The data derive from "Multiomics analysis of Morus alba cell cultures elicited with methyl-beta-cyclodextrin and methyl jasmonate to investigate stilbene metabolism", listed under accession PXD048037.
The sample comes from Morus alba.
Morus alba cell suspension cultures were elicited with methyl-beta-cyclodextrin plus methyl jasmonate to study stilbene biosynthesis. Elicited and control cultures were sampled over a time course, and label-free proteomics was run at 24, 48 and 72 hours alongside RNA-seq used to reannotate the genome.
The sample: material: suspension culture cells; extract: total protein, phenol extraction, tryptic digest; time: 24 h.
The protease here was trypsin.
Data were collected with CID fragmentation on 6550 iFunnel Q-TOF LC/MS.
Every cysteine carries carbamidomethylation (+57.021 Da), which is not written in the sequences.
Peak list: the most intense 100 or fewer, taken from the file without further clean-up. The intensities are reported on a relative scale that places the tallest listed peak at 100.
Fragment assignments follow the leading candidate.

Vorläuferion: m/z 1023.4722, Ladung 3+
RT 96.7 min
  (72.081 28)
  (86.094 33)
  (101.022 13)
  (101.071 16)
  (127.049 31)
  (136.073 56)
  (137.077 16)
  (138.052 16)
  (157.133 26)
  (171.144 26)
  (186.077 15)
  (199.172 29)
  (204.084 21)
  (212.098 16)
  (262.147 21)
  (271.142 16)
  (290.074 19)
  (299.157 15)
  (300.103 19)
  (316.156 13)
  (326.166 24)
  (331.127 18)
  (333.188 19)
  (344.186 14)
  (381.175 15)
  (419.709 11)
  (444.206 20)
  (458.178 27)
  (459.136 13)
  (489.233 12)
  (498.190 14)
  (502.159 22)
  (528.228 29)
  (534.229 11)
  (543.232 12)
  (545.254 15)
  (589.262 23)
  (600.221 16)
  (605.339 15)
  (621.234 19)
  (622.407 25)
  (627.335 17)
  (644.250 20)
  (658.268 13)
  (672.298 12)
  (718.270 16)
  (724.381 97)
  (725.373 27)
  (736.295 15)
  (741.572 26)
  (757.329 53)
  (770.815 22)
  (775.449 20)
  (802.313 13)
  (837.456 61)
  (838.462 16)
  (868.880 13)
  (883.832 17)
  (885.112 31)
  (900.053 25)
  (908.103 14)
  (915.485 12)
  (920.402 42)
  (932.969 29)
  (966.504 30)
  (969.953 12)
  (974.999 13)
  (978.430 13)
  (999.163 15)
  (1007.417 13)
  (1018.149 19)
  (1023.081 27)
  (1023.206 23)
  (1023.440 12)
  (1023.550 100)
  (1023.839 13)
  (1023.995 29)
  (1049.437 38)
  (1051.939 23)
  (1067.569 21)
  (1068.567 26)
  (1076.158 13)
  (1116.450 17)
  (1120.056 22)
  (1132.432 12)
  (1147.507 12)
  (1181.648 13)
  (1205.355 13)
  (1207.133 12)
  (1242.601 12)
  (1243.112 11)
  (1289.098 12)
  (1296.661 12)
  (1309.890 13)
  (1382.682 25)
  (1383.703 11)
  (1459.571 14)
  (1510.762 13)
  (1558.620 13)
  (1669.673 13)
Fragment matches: 262.147: y2 +SR, 333.188: y3 +A, 627.335: y5 +FF, 724.381: y6 +P, 837.456: y7 +L, 966.504: y8 +E, 1067.569: y9 +T, 1382.682: y12 +SDL, 1510.762: y13 +Q, 543.232: b6, 658.268: b7 +D, 757.329: b8 +V, 920.402: b9 +Y, 1049.437: b10 +E, 1459.571: b13 +CSY, 1558.620: b14 +V, 316.156: y3-NH3, 1147.507: y19-H2O++, 1669.673: b15-NH3, 157.133: a2, 331.127: int. QSD, 444.206: int. QSDL, 72.081: immonium V, 86.094: immonium L/I, 101.071: immonium Q, 136.073: immonium Y, 137.077: immonium Y M+1, 838.462: y7 M+1, 1068.567: y9 M+1
Candidate peptides:
* ALDGDADVYECSYVQSDLTELPFFASR	99%
PTMs: only the fixed ones
Chemical formula: C135H198N32O48S
Theoretical neutral mass: 3067.3757 Da
Error: +6.2 ppm
Matched intensity: 37%
Backbone bonds with an ion: 15 of 26
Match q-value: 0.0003